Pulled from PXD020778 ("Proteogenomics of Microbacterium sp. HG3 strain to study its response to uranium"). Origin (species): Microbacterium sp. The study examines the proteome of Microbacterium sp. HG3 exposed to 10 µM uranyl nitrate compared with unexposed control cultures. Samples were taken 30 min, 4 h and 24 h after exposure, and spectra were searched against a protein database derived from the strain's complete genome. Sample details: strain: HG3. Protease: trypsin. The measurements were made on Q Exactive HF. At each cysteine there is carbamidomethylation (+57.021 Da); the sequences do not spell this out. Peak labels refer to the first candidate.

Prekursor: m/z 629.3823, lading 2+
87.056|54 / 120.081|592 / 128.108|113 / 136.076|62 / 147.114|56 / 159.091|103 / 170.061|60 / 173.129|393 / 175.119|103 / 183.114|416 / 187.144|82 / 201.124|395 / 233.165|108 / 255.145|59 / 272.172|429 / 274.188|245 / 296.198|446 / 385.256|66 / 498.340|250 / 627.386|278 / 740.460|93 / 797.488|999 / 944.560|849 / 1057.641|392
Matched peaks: 120.081 = immonium F; 173.129 = a2; 175.119 = y1; 183.114 = b2-H2O; 201.124 = b2; 255.145 = y2-NH3; 272.172 = y2; 296.198 = b3-H2O; 385.256 = y3; 498.340 = y4; 627.386 = y5; 797.488 = y7; 944.560 = y8; 1057.641 = y9
Call: VTLFGLEIIPR, almost certain
Mods: none
Monoisotopic mass: 1256.7493 Da
Explained intensity: 85%
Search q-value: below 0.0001
Source protein: ATP-dependent RNA helicase HrpA (hrpA, A0ACD4B3C7)
Protein positions: 700-710
Measured neutral mass: 1256.750 Da
Stretches of unproven order: V1-T2, G5-L6